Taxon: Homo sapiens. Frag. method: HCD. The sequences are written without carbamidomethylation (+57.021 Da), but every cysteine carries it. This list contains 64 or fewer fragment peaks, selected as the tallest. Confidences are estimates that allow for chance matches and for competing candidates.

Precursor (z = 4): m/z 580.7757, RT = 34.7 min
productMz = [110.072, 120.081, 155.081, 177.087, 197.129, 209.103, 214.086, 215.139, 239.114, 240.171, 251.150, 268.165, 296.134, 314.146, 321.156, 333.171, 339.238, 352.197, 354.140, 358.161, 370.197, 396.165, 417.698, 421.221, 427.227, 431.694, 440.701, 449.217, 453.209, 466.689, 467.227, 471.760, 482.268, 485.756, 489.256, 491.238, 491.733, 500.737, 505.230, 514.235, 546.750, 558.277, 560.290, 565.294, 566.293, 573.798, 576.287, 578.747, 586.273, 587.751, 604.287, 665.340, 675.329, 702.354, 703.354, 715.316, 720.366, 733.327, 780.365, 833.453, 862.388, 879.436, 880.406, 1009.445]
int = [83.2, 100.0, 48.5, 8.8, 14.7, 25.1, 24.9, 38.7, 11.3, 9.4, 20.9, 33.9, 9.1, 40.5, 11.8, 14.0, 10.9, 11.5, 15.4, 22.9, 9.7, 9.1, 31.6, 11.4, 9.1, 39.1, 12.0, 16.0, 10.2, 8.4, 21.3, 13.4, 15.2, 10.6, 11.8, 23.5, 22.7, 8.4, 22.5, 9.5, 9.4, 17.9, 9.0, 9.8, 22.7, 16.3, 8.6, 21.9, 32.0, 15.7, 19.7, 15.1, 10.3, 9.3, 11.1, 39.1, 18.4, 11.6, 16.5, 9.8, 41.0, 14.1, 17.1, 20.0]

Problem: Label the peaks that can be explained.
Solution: 177.087 is y2, 314.146 is y3, 427.227 is y4, 665.340 is y6, 333.171 is y6++, 780.365 is y7, 879.436 is y8, 573.798 is y11++, 467.227 is b4, 604.287 is b5, 733.327 is b6, 880.406 is b7, 440.701 is b7++, 514.235 is b8++, 587.751 is b9++, 586.273 is b15+++, 296.134 is y3-H2O, 449.217 is b4-H2O, 715.316 is b6-H2O, 358.161 is b6-H2O++, 862.388 is b7-H2O, 431.694 is b7-H2O++, 1009.445 is b8-H2O, 505.230 is b8-H2O++, 578.747 is b9-H2O++, 215.139 is a2, 576.287 is a5, 155.081 is PG internal, 209.103 is HA internal, 239.114 is TH internal, 251.150 is HI internal, 268.165 is PGL internal, 352.197 is THI internal, 354.140 is DTH internal, 453.209 is VDTH internal, 489.256 is THIH internal, 110.072 is immonium H, 120.081 is immonium F

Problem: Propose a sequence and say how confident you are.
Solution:
1) ELSHHEFFM[+15.9949]PGLVDTHIHAS	0.99

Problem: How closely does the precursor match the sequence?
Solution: The calculated value is m/z 580.7758, and the resulting error is -0.2 ppm.

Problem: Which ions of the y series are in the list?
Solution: y2, y3, y4, y6, y7, y8 and y11.

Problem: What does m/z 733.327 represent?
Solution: Peak at m/z 733.327, assigned b6: the first 6 residues (ELSHHE), charge 1+.